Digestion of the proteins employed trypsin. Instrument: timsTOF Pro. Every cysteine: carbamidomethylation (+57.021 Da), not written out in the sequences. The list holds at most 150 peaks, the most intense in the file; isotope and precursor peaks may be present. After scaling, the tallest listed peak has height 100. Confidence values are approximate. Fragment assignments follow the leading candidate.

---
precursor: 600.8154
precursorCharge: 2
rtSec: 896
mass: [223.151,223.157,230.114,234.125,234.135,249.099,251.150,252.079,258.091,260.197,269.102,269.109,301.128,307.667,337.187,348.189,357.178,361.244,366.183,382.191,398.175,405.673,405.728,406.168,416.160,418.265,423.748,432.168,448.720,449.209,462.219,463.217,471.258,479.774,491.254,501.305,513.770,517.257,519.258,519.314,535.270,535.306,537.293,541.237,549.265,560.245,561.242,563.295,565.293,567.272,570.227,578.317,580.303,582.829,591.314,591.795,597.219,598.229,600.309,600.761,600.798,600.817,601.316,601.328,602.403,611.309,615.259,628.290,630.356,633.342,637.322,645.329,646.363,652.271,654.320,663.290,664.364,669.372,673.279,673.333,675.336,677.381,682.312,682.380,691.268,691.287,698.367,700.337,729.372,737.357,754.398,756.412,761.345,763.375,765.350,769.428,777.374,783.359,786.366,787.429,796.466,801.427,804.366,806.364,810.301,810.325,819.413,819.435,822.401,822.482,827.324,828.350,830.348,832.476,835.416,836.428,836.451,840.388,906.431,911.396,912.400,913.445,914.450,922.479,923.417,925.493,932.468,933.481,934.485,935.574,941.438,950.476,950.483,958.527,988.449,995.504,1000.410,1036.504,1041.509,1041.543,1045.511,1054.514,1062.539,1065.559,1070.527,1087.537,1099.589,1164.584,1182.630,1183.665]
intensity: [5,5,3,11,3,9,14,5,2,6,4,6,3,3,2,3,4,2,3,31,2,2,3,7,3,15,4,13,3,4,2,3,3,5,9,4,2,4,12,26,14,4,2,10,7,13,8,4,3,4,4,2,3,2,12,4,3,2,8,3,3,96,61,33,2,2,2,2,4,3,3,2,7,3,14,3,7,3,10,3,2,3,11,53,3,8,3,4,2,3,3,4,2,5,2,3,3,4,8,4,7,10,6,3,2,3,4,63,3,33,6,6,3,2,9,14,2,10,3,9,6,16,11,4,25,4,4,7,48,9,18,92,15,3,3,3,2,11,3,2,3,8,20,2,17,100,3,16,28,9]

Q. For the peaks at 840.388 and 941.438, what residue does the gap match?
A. Gap 101.050: threonine (T), residue mass 101.048.

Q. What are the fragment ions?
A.
* 260.197 = y2+ +LK
* 361.244 = y3+ +T
* 418.265 = y4+ +G
* 519.314 = y5+ +T
* 682.380 = y6+ +Y
* 819.435 = y7+ +H
* 950.476 = y8+ +M
* 1087.537 = y9+ +H
* 251.150 = b2+ +LH
* 382.191 = b3+ +M
* 682.312 = b5+ +HY
* 783.359 = b6+ +T
* 840.388 = b7+ +G
* 941.438 = b8+ +T
* 1054.514 = b9+ +L
* 501.305 = y5-H2O+
* 664.364 = y6-H2O+
* 801.427 = y7-H2O+
* 932.468 = y8-H2O+
* 535.270 = y9-H2O++
* 765.350 = b6-H2O+
* 923.417 = b8-H2O+
* 462.219 = b8-H2O++
* 1036.504 = b9-H2O+
* 223.157 = a2+
* 654.320 = a5+
* 600.817 = precursor++
* 301.128 = internal-HY
* 406.168 = internal-HMH
* 432.168 = internal-MHY
* 601.316 = precursor++ iso1

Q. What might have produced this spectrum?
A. LHMHYTGTLK (confidence 0.99)

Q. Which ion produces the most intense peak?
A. The ion y9+ gives the peak at m/z 1087.537; it corresponds to the last 9 residues (HMHYTGTLK), charge 1+.